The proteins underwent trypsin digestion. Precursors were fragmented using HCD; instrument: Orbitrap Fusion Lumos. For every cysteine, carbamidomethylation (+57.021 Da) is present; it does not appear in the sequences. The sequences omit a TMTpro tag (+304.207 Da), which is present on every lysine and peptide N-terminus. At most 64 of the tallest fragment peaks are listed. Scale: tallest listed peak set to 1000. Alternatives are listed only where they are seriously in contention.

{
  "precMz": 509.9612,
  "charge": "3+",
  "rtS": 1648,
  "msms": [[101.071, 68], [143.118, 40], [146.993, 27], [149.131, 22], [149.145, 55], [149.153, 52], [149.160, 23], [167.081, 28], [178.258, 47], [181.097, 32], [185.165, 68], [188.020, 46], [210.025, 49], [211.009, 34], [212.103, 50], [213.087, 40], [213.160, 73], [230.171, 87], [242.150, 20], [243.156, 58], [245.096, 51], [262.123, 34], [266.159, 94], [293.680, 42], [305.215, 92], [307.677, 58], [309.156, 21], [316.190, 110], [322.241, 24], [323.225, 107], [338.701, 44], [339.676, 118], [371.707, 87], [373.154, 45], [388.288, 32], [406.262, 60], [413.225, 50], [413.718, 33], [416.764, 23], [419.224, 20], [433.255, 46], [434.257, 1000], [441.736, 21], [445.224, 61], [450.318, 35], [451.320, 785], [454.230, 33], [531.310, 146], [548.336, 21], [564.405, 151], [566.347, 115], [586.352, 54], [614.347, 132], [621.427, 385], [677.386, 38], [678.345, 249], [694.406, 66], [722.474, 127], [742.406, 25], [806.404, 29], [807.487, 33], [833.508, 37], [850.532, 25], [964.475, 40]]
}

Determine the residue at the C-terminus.
K, that is, lysine.

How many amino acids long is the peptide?
8 residues.

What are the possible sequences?
1) EPM(ox)QTGIK - 85%
2) EPM(ox)QTGLK - 15%
I/L variants: identical fragment masses.

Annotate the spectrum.
451.320 → y1
564.405 → y2
621.427 → y3
722.474 → y4
850.532 → y5
434.257 → b1
531.310 → b2
678.345 → b3
806.404 → b4
964.475 → b6
833.508 → y5-NH3
416.764 → y5-H2O^2
614.347 → b3-CH4SO
742.406 → b4-CH4SO
406.262 → a1
245.096 → internal PM(ox)
373.154 → internal PM(ox)Q
101.071 → imm(Q)
305.215 → whole tag

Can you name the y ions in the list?
y1, y2, y3, y4 and y5.